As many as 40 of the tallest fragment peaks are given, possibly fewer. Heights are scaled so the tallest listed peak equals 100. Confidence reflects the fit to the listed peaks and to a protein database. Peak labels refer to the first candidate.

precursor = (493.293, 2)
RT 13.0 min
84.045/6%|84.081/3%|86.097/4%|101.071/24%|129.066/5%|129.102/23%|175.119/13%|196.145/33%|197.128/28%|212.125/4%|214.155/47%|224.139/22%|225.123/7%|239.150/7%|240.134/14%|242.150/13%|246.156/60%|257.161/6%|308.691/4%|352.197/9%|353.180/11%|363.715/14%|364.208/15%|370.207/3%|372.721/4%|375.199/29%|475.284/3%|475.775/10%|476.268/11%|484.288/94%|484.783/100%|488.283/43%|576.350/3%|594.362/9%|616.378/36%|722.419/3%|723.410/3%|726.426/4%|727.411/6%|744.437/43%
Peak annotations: y1 175.119, y2 246.156, y3 375.199, y4 488.283, y5 616.378, y5++ 308.691, y6 744.437, y6++ 372.721, b2 242.150, b3 370.207, y6-H2O 726.426, y6-NH3 727.411, y6-H2O++ 363.715, y6-NH3++ 364.208, b2-H2O 224.139, b2-NH3 225.123, b3-H2O 352.197, b3-NH3 353.180, b5-NH3 594.362, b6-H2O 722.419, b6-NH3 723.410, a1 101.071, a2 214.155, precursor-H2O++ 484.288, precursor-NH3++ 484.783, int QK 257.161, imm. E-H2O 84.045, imm. K-NH3 84.081, imm. L/I 86.097
Candidates:
- QIQKLEAR | 0.50
- QLQKLEAR | 0.50
The I/L forms fit the peaks equally well.
Precursor neutral mass: 984.571 Da

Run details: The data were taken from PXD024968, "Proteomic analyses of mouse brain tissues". The sample was prepared from Mus musculus. The peptides result from digestion with trypsin. Run on Q Exactive HF, fragmented with HCD.